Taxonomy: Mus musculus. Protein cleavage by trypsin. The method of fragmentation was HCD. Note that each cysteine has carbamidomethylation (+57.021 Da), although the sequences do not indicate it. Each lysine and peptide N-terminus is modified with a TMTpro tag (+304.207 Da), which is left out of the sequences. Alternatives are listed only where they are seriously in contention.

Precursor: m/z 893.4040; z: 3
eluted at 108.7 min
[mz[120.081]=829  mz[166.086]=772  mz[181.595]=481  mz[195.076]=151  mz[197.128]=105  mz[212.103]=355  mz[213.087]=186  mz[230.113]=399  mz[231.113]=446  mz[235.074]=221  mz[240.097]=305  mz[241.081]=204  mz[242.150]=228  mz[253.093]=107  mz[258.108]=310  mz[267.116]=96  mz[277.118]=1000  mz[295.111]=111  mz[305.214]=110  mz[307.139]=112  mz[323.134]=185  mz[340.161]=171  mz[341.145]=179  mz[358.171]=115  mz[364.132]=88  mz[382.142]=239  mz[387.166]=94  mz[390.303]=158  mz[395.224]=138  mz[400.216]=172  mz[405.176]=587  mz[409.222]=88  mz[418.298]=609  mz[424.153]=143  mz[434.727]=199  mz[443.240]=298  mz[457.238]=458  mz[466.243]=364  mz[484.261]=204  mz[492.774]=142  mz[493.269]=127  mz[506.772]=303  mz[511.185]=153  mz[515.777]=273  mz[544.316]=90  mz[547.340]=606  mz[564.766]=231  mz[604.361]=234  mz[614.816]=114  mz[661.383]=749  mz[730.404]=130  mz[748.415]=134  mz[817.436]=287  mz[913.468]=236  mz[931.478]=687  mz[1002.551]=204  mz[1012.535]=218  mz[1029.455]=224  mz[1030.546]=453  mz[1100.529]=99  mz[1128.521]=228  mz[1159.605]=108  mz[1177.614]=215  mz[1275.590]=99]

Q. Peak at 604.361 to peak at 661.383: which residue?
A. The interval measures 57.022 and matches glycine (G), residue mass 57.021.

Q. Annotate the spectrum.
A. 277.12 is y2-18, 120.08 is imm F, 166.09 is y1, 661.38 is b4, 931.48 is b7-98, 418.30 is b1, 547.34 is b2, 405.18 is y3-18, 1030.55 is b8-98, 230.11 is int(QT), 212.10 is int(QT-18), 258.11 is int(EQ), 240.10 is int(EQ-18), 817.44 is b6-98, 382.14 is int(FSM[Oxidation]), 604.36 is b3, 242.15 is int(QI), 1128.52 is b8, 1029.46 is b7, 235.07 is int(SM[Oxidation]), 1177.61 is b9-98, 340.16 is int(QTQ-18), 390.30 is a1, 511.19 is int(SM[Oxidation]FE), 424.15 is int(M[Oxidation]FE), 748.42 is b5, 730.40 is b5-18, 358.17 is int(QTQ), 295.11 is int(M[Oxidation]F), 305.21 is intact tag, 1100.53 is a8, 1275.59 is b9, 267.12 is int(M[Oxidation]F-28), 364.13 is int(FSM[Oxidation]-18)

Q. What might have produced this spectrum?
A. IEGGSS[Phospho]NVFSM[Oxidation]FEQTQIQEF
Match confidence: very likely, 95%
Other candidates: -

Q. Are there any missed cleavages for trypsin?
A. It has none.